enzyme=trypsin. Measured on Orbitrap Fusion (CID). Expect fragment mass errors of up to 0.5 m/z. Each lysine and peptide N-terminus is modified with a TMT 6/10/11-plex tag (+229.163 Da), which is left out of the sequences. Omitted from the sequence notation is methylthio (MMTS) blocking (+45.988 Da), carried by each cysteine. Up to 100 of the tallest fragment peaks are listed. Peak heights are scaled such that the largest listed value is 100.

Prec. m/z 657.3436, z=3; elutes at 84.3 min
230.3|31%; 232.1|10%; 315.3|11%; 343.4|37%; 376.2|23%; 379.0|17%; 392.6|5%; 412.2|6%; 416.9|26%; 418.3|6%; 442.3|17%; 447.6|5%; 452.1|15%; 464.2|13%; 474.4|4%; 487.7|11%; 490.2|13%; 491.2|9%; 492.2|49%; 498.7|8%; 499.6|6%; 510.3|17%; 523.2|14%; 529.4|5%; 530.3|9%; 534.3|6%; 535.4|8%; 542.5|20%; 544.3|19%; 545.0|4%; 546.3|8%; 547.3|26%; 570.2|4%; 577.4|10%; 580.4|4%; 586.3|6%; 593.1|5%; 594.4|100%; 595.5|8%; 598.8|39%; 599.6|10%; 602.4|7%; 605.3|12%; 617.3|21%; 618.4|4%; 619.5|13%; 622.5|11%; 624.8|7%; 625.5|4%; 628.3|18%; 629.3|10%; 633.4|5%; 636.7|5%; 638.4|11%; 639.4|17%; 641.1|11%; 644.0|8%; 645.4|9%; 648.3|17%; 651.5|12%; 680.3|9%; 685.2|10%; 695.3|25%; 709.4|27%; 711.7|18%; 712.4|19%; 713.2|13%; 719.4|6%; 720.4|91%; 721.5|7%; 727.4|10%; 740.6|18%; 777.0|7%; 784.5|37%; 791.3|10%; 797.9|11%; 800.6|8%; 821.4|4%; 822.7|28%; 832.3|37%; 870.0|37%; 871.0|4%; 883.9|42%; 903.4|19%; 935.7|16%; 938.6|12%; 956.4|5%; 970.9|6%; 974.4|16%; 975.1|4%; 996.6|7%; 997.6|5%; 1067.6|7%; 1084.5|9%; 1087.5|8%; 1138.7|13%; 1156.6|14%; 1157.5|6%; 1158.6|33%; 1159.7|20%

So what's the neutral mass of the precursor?
Using (m/z − 1.00728) × 3, the mass is 1969.009 Da.

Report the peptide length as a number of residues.
Its length is 17 residues.

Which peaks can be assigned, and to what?
y2 +GR 232.1; y4 +GE 418.3; y5 +Q 546.3; y6 +C 695.3; y7 +H 832.3; y7(2+) 416.9; y8 +A 903.4; y9 +A 974.4; y9(2+) 487.7; y10 +L 1087.5; y10(2+) 544.3; y12(2+) +GV 622.5; y16(2+) 821.4; b6 784.5; b8 +VL 996.6; b9 +A 1067.6; b9(2+) 534.3; b10 +A 1138.7; b11(2+) +H 638.4; b13(2+) +CQ 777.0; b15(2+) +GE 870.0; y9-H2O 956.4; precursor-H2O(3+) 651.5; b8 M+1 997.6

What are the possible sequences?
VGELVGVLAAHCQGEGR
Chance of being right: 99%

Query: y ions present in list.
y2, y4, y5, y6, y7, y8, y9, y10, y12 and y16.

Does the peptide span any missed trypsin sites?
Missed cleavages: none.

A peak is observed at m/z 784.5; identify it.
Assignment for m/z 784.5: b6, i.e. the first 6 residues (VGELVG), charge 1+.